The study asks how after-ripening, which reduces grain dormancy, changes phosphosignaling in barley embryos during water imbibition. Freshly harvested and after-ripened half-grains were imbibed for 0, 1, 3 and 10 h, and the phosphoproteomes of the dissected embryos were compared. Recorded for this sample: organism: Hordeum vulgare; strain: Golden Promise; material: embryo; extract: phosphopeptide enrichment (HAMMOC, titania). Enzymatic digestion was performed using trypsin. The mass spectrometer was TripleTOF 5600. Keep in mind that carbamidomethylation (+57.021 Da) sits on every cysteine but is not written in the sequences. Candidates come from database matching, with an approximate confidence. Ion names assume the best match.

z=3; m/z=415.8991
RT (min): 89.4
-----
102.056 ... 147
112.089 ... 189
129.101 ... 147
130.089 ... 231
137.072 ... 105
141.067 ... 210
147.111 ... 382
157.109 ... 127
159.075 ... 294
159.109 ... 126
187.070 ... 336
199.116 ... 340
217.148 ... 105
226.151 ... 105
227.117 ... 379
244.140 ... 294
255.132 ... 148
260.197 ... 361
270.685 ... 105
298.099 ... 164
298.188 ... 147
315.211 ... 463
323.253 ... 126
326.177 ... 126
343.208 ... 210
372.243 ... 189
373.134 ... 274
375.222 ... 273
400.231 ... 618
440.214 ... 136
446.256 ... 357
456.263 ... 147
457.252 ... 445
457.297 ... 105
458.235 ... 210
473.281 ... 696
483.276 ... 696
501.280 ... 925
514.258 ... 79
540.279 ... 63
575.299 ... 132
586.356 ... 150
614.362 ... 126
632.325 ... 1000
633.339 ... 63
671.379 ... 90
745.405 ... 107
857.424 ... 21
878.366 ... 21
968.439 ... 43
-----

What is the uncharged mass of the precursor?
The value is 1244.675 Da, the product of (m/z − 1.00728) and 3.

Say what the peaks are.
102.056 is Imm-E | 129.101 is y1-H2O | 141.067 is internal-GT-H2O | 147.111 is y1 | 159.075 is internal-GT | 187.070 is internal-GE | 227.117 is b2-NH3 | 244.140 is b2 | 260.197 is y2 | 315.211 is a3 | 326.177 is b3-NH3 | 343.208 is b3 | 373.134 is internal-GEAD | 375.222 is y3 | 400.231 is b4 | 446.256 is y4 | 473.281 is a5 | 483.276 is b5-H2O | 501.280 is b5 | 575.299 is y5 | 614.362 is b6 | 632.325 is y6 | 671.379 is b7 | 745.405 is y7

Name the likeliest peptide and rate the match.
1. RSVGTLGEADLK, secure, 99%